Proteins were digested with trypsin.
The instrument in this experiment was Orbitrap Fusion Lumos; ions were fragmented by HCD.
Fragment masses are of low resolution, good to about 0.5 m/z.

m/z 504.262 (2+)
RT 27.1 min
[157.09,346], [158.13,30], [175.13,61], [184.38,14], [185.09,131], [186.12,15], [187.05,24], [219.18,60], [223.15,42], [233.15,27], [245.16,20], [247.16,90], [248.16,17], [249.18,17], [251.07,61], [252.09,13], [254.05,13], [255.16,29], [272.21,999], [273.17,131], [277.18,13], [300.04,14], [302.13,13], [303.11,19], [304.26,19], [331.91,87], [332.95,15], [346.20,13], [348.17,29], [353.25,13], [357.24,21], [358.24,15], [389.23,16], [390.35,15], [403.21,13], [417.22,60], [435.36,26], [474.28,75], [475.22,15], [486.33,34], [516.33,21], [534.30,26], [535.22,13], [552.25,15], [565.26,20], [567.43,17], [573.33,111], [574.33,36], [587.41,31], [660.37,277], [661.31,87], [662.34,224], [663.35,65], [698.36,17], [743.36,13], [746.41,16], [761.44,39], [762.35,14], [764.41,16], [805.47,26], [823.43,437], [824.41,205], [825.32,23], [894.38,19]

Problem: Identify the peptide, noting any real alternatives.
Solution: AIYSVSDPR
Probability: 0.99
Other possibilities: none in contention

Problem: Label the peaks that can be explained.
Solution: 157.09 a(2) or y(1)-H2O; 175.13 y(1); 185.09 b(2); 255.16 y(2)-NH3; 272.21 y(2); 348.17 b(3); 417.22 b(4)-H2O; 435.36 b(4); 474.28 y(4); 475.22 y(4) M+1; 516.33 b(5)-H2O; 534.30 b(5); 535.22 b(5) M+1; 573.33 y(5); 574.33 y(5) M+1; 660.37 y(6); 661.31 y(6) M+1; 823.43 y(7); 824.41 y(7) M+1